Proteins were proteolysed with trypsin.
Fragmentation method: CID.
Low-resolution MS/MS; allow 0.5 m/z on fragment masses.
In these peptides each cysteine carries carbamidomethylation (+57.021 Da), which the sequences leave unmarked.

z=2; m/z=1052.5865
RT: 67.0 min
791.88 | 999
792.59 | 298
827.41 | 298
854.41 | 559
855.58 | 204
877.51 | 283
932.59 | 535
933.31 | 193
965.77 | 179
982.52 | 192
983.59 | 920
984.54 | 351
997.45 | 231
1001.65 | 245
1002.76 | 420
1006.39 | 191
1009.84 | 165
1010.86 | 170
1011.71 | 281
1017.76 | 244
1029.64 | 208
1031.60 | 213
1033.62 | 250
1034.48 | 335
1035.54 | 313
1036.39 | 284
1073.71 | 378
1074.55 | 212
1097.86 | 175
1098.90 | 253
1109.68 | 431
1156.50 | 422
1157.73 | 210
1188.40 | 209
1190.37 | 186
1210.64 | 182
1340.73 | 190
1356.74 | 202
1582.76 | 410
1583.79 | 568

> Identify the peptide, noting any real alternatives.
{"[Gln->pyro-Glu]-QEPIAPESISSKPVIVTGLR": "firm, 99%"}

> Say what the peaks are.
854.41 y8+, 982.52 y9+, 1156.50 y11+, 1356.74 y13+, 1582.76 y15+, 791.88 y15++, 827.41 y16++, 932.59 y18++, 855.58 y8+ isotope

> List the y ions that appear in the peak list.
y8, y9, y11, y13, y15, y16 and y18.

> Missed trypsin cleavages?
No site was missed.

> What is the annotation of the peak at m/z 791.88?
At m/z 791.88: y15++, corresponding to the last 15 residues (PESISSKPVIVTGLR), charge 2+.

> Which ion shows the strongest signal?
The ion y15++ gives the peak at m/z 791.88; it corresponds to the last 15 residues (PESISSKPVIVTGLR), charge 2+.